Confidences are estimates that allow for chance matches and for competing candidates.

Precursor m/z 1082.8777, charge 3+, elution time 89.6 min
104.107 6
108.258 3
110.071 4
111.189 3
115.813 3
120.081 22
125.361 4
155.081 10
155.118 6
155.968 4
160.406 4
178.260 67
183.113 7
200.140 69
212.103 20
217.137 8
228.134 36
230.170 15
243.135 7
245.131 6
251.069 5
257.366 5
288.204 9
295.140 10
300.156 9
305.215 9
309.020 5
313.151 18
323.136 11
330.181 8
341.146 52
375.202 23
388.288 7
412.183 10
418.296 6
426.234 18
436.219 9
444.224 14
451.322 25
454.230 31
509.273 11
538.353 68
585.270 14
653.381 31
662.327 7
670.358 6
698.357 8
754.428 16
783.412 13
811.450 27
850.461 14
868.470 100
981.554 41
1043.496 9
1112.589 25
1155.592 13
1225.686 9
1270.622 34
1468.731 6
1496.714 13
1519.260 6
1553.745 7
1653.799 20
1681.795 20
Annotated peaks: y1 (451.32); y2 (538.35); y3 (653.38); y4 (754.43); y5 (811.45); y6 (868.47); y7 (981.55); y8 (1112.59); y9 (1225.69); y13 2+ (783.41); b2 (228.13); b3 (375.20); b9 (1155.59); b10 (1270.62); b12 (1496.71); b13 (1553.75); b14 (1681.80); y6-H2O (850.46); b4-H2O (444.22); a2 (200.14); a12 (1468.73); a14 (1653.80); internal PG (155.08); internal PGG (212.10); internal LM-CO (217.14); internal EL (243.14); internal LM (245.13); internal GEL (300.16); internal PGGE (341.15); internal PEGQ (412.18); internal PGGEL (454.23); internal PGGELM (585.27); Imm-F (120.08); intact tag (305.22)
Top hit: NIFSFYLNRDPEGQPGGELMLGGTDSK(tmtpro) - 99%
PTMs: a TMTpro tag on K27; Formula: C137[13C]7H221N35[15N]2O46S; Backbone bonds with an ion: 16 of 26; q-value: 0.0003; Observed mass: 3245.611 Da

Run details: The analysed material came from Mus musculus. Conditions of this sample: material: heart. Peptides were generated by digestion with trypsin. Acquisition: HCD on Orbitrap Fusion Lumos.